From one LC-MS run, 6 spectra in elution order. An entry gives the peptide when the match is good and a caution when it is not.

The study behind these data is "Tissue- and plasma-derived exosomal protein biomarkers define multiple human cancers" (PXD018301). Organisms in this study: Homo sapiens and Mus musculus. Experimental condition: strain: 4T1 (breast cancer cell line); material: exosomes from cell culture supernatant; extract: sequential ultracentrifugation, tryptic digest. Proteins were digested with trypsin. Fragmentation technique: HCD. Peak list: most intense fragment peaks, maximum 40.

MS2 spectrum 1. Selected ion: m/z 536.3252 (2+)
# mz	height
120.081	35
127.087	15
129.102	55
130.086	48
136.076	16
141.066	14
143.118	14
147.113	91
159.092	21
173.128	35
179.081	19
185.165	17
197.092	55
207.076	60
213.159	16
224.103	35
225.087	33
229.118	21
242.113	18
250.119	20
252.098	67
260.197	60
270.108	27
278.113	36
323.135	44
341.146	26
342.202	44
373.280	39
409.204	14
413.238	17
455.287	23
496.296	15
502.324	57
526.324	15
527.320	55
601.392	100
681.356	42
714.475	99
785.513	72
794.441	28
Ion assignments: 147.113: y1 +K, 260.197: y2 +L, 373.280: y3 +L, 502.324: y4 +E, 601.392: y5 +V, 714.475: y6 +L, 785.513: y7 +A, 129.102: y1-H2O, 130.086: y1-NH3, 270.108: b2-NH3, 341.146: b3-NH3, 681.356: b6-H2O, 794.441: b7-H2O, 527.320: precursor-H2O^2, 185.165: internal LV-CO, 213.159: internal LV, 229.118: internal VE, 342.202: internal LVE, 413.238: internal ALVE, 455.287: internal LVEL
Proposed peptide: [Carbamidomethyl]-QTALVELLK
Confidence in the match: outside chance, 35%
Lower-ranked matches: -
Precursor neutral mass: 1070.636 Da

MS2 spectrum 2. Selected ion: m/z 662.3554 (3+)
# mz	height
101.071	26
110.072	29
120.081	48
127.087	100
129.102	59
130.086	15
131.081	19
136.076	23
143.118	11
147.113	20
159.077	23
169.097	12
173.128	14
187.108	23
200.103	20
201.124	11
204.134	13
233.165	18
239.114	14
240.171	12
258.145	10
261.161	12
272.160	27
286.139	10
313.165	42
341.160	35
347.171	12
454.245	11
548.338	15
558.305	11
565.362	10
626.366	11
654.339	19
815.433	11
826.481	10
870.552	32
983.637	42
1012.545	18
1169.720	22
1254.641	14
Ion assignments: 147.113: y1 +K, 626.366: y5, 826.481: y7 +SI, 1012.545: y9 +GE, 1254.641: y11 +NQ, 159.077: b2 +SA, 272.160: b3 +L, 129.102: y1-H2O, 130.086: y1-NH3, 131.081: a2, 347.171: internal FAQ, 101.071: imm Q, 110.072: imm H, 120.081: imm F
Proposed peptide: SALFAQINQGESITH[Carbamidomethyl]ALK
Confidence in the match: outside chance, 35%
Lower-ranked matches: -
Precursor neutral mass: 1984.044 Da

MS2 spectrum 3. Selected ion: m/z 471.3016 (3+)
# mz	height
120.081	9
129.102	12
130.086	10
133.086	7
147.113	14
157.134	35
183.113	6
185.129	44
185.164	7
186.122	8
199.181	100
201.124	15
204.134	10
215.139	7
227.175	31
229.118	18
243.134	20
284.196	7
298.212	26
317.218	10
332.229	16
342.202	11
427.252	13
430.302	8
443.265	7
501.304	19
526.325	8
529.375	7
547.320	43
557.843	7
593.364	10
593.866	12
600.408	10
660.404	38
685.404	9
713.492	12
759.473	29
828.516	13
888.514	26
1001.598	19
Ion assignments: 147.113: y1 +K, 332.229: y2 +K[Carbamidomethyl], 547.320: y4 +SQ, 660.404: y5 +L, 759.473: y6 +V, 888.514: y7 +E, 1001.598: y8 +L, 501.304: y8^2, 557.843: y9^2 +L, 593.364: y10^2 +A, 227.175: b2 +LI, 298.212: b3 +A, 129.102: y1-H2O, 130.086: y1-NH3, 443.265: y3-NH3, 199.181: a2, 157.134: internal IA-CO, 183.113: internal LS-H2O, 185.129: internal IA, 201.124: internal LS, 215.139: internal LE-CO, 229.118: internal EV, 243.134: internal LE, 342.202: internal LEV, 427.252: internal ALLE, 593.866: y10^2+i
Proposed peptide: LIALLEVLSQK[Carbamidomethyl]K
Confidence in the match: favoured, 75%
Lower-ranked matches: -
Precursor neutral mass: 1410.883 Da

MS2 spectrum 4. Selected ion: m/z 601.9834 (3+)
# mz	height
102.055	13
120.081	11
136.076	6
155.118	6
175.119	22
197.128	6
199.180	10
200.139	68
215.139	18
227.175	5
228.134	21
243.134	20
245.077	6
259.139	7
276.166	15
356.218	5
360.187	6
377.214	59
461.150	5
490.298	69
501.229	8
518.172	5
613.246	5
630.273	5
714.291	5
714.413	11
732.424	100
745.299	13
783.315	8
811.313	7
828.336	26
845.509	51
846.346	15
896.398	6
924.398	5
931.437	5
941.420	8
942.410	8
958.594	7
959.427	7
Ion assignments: 175.119: y1 +R, 276.166: y2 +T, 377.214: y3 +T, 490.298: y4 +L, 732.424: y6 +EI, 845.509: y7 +I, 958.594: y8 +L, 228.134: b2 +[Carbamidomethyl]-GL, 501.229: b5 +GTD, 630.273: b6 +E, 745.299: b7 +D, 846.346: b8 +T, 959.427: b9 +L, 259.139: y2-NH3, 360.187: y3-NH3, 714.413: y6-H2O, 828.336: b8-H2O, 941.420: b9-H2O, 200.139: a2, 931.437: a9, 197.128: internal TL-H2O, 199.180: internal LI-CO, 215.139: internal TL, 227.175: internal LI, 243.134: internal IE, 245.077: internal DE, 356.218: internal LIE, 461.150: internal TDED, 102.055: imm E
Proposed peptide: [Carbamidomethyl]-GLGTDEDTLIEILTTR
Confidence in the match: uncertain, 55%
Lower-ranked matches: GLGTD[Carbamidomethyl]EDTLIEILTTR, outside chance, 10%
The doubt is over which residue is modified.
Precursor neutral mass: 1802.928 Da

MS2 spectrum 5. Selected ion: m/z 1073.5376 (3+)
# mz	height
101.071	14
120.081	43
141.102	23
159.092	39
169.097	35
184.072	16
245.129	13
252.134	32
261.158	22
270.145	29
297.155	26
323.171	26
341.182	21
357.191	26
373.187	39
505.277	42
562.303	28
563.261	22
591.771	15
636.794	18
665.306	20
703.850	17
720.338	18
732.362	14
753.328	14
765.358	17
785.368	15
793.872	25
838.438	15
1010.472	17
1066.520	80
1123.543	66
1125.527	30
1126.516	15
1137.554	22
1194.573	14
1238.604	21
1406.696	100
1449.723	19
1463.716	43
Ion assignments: 505.277: y5, 1066.520: y10, 1137.554: y11 +A, 1238.604: y12 +T, 1406.696: y14 +PA, 703.850: y14^2, 720.338: b13^2, 793.872: b14^2 +F, 184.072: b2-H2O, 297.155: b3-H2O, 252.134: internal PAT-H2O, 270.145: internal PAT, 341.182: internal PATA, 373.187: internal PFQ, 101.071: imm Q, 120.081: imm F
Proposed peptide: [Carbamidomethyl]-GSLPAGEHNFPFQFLLPATAPTSFEGPFGK
Confidence in the match: outside chance, 35%
Lower-ranked matches: -
Precursor neutral mass: 3217.591 Da

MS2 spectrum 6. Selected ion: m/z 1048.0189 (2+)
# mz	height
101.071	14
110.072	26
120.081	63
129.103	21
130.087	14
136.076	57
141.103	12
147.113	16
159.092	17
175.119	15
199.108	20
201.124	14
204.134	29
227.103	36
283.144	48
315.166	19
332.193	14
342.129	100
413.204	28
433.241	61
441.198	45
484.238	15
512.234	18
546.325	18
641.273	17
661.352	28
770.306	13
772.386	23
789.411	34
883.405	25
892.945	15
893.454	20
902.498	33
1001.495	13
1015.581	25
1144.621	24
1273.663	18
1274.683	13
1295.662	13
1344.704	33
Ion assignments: nothing assigned
Proposed peptide: unknown
Precursor neutral mass: 2094.023 Da